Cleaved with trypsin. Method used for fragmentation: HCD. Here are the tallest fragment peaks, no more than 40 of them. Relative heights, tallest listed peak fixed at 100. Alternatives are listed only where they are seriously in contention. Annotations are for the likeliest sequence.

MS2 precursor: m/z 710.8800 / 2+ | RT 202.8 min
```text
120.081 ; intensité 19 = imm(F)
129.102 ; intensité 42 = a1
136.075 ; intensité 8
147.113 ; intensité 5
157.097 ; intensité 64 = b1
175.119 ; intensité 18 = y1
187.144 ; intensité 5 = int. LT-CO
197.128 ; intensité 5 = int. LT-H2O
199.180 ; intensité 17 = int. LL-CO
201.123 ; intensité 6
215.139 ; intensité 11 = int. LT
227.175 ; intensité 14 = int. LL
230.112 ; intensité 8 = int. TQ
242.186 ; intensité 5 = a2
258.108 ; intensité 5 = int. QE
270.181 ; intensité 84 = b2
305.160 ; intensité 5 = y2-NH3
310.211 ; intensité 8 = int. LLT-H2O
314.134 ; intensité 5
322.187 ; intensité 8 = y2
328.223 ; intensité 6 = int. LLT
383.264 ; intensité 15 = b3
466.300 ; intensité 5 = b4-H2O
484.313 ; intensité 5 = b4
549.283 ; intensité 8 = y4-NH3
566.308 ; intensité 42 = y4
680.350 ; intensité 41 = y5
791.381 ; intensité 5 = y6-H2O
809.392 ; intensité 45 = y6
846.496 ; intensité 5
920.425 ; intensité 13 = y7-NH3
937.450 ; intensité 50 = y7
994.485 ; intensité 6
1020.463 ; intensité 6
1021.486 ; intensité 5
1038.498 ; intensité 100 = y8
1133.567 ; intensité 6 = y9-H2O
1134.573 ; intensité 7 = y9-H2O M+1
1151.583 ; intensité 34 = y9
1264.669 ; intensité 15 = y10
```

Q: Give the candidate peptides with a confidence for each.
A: [Carbamyl]-ILLTQENPFFR 99%

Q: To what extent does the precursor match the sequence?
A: Referenced to the computed m/z of 710.8828, the error is -3.9 ppm.